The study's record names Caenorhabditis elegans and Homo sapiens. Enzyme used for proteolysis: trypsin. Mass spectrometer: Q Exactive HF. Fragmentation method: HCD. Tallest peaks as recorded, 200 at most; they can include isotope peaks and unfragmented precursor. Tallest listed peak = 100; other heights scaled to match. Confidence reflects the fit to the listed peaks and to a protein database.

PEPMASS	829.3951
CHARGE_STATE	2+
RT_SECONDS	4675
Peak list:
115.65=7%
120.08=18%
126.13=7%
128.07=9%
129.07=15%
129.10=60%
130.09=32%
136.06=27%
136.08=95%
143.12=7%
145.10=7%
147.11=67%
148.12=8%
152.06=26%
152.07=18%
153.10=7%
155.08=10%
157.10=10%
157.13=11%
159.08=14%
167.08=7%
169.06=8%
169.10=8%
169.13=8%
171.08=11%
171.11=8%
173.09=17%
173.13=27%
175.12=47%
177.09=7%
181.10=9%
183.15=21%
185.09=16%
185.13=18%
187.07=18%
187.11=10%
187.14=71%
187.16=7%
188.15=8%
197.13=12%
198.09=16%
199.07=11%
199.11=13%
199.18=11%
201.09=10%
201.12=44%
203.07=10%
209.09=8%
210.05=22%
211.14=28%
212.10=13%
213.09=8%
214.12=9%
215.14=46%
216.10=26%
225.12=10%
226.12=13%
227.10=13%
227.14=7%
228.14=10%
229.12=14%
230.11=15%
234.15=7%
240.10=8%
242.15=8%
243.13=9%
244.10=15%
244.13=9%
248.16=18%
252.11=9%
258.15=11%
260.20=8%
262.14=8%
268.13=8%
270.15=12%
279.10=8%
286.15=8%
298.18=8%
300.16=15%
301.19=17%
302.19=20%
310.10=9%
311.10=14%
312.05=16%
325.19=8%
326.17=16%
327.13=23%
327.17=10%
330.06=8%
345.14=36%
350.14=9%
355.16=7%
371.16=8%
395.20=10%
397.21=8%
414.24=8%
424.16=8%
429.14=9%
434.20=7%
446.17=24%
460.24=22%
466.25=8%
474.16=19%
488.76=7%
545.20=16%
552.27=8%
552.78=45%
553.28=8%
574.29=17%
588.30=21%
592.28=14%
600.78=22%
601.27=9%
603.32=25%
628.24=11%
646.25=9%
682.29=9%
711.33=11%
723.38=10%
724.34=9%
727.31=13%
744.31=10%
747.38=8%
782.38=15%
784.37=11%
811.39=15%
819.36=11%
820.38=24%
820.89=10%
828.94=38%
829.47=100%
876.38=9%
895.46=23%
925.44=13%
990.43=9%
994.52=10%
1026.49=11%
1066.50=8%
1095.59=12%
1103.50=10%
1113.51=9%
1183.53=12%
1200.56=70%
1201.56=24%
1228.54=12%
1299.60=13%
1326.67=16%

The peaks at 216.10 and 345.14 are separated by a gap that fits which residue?
A difference of 129.04 is observed; it matches glutamate (E), residue mass 129.04.

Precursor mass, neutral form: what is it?
A neutral mass of 1656.776 Da follows from (m/z − 1.00728) × 2.

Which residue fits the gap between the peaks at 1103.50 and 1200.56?
Between the peaks lies a gap of 97.06, matching proline (P), for which the residue mass is 97.05.

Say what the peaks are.
175.12 y1
819.36 y6
876.38 y7
1103.50 y9
1200.56 y10
600.78 y10++
216.10 b2
345.14 b3
1183.53 y10-NH3
198.09 b2-H2O
199.07 b2-NH3
327.13 b3-H2O
820.38 p-H2O++
120.08 imm F
820.89 p-H2O++ isotope
1201.56 y10 isotope

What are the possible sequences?
QSEIPLNGHAFEC[Carbamidomethyl]R
Confidence: 99%
Also possible: none in contention